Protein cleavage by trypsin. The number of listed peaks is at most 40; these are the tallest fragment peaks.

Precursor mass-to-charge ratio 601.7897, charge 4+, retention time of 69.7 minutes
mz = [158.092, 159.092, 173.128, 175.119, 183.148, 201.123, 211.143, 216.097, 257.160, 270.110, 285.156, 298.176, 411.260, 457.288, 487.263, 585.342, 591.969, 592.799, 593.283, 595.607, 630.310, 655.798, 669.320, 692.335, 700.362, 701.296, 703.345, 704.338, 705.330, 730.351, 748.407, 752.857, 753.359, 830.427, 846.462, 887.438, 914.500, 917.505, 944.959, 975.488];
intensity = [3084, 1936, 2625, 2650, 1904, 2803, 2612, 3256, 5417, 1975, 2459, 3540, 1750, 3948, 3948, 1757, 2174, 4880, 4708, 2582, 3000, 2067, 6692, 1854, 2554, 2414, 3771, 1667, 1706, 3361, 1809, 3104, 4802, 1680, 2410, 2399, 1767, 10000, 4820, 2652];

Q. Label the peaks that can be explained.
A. {"175.119": "y1 +R", "457.288": "y4 +PGK", "585.342": "y5 +Q", "914.500": "y8 +TID", "830.427": "y15^2+", "887.438": "y16^2+ +N", "591.969": "y16^3+", "944.959": "y17^2+ +D", "630.310": "y17^3+", "692.335": "y18^3+ +W", "730.351": "y19^3+ +N", "216.097": "b2 +TN", "158.092": "y1-NH3", "159.092": "W immonium"}

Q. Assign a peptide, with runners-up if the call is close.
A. TNNWDNSSSHISFTIDQPGKR
Reliability: secure, 99%

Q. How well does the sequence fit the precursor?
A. Referenced to the computed m/z of 601.7874, the error is +3.9 ppm.

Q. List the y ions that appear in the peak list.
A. y1, y4, y5, y8, y15, y16, y17, y18 and y19.

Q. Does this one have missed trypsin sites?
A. 1 altogether: after K20.